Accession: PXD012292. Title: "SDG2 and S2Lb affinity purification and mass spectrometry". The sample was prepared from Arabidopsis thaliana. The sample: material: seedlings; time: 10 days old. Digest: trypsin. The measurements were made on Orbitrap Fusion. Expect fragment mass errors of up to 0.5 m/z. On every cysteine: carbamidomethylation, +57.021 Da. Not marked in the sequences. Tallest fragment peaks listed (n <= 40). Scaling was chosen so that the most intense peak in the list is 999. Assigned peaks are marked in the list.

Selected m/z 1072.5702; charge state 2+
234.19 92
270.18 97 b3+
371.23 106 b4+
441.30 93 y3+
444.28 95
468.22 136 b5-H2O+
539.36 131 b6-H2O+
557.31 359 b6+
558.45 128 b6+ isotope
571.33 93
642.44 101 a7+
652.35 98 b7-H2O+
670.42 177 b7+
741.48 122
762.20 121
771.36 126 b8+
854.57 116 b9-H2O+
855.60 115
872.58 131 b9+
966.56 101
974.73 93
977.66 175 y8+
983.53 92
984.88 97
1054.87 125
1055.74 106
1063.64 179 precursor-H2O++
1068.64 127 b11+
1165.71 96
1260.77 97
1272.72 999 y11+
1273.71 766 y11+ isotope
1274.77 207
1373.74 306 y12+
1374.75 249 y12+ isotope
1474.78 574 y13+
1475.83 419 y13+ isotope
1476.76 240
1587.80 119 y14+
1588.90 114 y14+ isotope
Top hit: GIVTDAITTPVVNTSAYFFK
Probability: 99%
Competing matches: -
Mods: none
Monoisotopic mass: 2143.1201 Da
Precursor error: +2.7 ppm
Intensity explained: 76%
Backbone bonds with an ion: 9 of 19
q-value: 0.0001
Residues the ladder does not order: G1-V3, D5-A6, P10-V11, N13-Y17, F18-K20